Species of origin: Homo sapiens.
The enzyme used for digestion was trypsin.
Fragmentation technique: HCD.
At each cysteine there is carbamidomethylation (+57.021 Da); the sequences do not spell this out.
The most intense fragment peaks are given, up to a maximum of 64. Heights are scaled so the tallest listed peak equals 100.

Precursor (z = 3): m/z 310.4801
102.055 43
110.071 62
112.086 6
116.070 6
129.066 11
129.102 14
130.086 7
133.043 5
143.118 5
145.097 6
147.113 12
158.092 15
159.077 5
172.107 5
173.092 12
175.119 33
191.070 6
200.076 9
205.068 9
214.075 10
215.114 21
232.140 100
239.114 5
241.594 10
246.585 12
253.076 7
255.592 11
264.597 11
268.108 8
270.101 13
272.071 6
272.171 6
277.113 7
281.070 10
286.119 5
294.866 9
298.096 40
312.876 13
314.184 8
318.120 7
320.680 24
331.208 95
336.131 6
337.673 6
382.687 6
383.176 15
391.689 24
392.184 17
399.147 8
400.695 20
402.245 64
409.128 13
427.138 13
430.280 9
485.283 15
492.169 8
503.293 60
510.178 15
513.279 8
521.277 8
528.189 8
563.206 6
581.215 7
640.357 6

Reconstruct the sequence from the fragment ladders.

The 3+ precursor at m/z 310.4801 corresponds to a neutral mass of 928.418 Da.

y ions in order from the C-terminus, measured from water plus a proton (19.018):
y1 175.119: +156.101 = R
y2 232.140: +57.021 = G
y3 331.208: +99.068 = V
y4 402.245: +71.037 = A
y5 503.293: +101.048 = T
y6 640.357: +137.064 = H
How far from the last y ion to MH+? 289.07 = a mass that would fit C(+57.02) + E

b series, read from the N-terminus, beginning at a proton (1.007):
b(n) 427.138: +426.131 = an unread stretch
b(n) 528.189: +101.051 = T

The steps fix {289.07}HTAVGR, where a mass stands for residues that they leave open.

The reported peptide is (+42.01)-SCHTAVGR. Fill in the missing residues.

Gap 289.07 -> (+42.01)-SC(+57.02) (289.073)
Calculated mass 928.418 Da; observed 928.418 Da.

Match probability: 99%
What each peak is: y1 175.119 | y2 232.140 | y3 331.208 | y4 402.245 | y5 503.293 | y6 640.357 | y6^2 320.680 | y7^2 400.695 | b3 427.138 | b3^2 214.075 | b4 528.189 | b4^2 264.597 | y1-17 158.092 | y2-17 215.114 | y3-17 314.184 | y5-18 485.283 | y7-18^2 391.689 | y7-17^2 392.184 | b2-18 272.071 | b3-18 409.128 | b3-18^2 205.068 | b4-18 510.178 | b4-18^2 255.592 | b5-18 581.215 | a1 102.055 | a3 399.147 | TA-28 internal 145.097 | TA internal 173.092 | HT internal 239.114 | CH-28 internal 270.101 | CH internal 298.096 | Imm-H 110.071 | Imm-R-17 112.086 | Imm-C(cam) 133.043